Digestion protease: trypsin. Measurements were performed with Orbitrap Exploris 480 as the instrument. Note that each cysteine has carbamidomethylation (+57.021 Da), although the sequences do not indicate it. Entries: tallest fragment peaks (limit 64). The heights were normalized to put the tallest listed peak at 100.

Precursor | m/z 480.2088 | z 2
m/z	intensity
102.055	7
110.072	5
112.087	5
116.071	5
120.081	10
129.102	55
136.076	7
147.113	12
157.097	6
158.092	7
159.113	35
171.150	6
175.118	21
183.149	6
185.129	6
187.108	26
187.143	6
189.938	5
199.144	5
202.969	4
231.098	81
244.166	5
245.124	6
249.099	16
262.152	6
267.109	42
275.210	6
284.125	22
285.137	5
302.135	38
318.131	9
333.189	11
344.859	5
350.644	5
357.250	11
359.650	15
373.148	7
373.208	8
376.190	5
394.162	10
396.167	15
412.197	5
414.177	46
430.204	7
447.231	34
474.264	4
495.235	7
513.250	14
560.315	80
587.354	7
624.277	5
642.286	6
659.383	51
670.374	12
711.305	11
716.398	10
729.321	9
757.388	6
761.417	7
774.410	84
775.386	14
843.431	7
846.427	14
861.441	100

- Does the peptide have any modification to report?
  No modifications to list.

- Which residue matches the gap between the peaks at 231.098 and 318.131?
  Spacing 87.033 -> serine (S), residue mass 87.032.

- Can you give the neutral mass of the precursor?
  M = (m/z − 1.00728) × 2 = 958.403 Da.

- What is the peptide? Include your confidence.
  EHFVESPD
Confidence: 98%
Lower-ranked matches: none in contention

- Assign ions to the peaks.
  m/z 102.055: a1
m/z 110.072: imm(H)
m/z 120.081: imm(F)
m/z 231.098: y2
m/z 249.099: b2-H2O
m/z 267.109: b2
m/z 318.131: y3
m/z 396.167: b3-H2O
m/z 414.177: b3
m/z 495.235: b4-H2O
m/z 513.250: b4
m/z 624.277: b5-H2O
m/z 642.286: b5
m/z 711.305: b6-H2O
m/z 729.321: b6